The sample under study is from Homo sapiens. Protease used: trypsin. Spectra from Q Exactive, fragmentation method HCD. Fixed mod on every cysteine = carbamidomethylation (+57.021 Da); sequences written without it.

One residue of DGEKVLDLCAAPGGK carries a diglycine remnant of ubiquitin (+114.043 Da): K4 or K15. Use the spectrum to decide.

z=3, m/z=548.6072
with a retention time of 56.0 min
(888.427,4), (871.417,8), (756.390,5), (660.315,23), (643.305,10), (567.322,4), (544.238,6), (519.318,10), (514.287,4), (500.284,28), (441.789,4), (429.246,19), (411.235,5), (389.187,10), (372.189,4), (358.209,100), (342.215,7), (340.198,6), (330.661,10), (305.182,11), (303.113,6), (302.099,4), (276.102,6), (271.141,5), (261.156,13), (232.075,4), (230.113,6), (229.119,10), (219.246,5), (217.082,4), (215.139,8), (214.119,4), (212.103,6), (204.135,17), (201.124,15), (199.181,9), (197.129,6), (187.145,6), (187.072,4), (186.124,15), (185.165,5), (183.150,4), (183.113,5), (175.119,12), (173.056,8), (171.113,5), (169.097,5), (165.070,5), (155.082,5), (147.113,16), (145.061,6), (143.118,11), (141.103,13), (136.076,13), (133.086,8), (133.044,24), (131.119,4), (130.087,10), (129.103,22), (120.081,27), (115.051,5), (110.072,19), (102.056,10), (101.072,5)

Assigned site K4: DGEK[+114.0429]VLDLCAAPGGK. It is K4, and not K15, that fits y4 at 358.209, y6 at 500.284 and y7 at 660.315.

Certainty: secure, 99%
Ion assignments: {"y4": 358.209, "y6": 500.284, "C(cam) immonium": 133.044, "y7": 660.315, "y1-H2O": 129.103, "y5": 429.246, "y2": 204.135, "y1": 147.113, "y2-H2O": 186.124, "int LD-CO": 201.124, "y3": 261.156, "int AP-CO": 141.103, "int LD": 229.119, "y1-NH3": 130.087, "y7++": 330.661, "E immonium": 102.056, "b5": 643.305, "b2": 173.056, "b7": 871.417, "int K[+114.0429]V": 342.215, "a2": 145.061, "y4-H2O": 340.198, "int PGG": 212.103, "b4": 544.238, "int CAA": 303.113, "int AP": 169.097, "int GG": 115.051, "b6": 756.390, "int PG": 155.082, "b3": 302.099, "int CA": 232.075, "int EK[+114.0429]": 372.189, "int GE": 187.072, "y9": 888.427}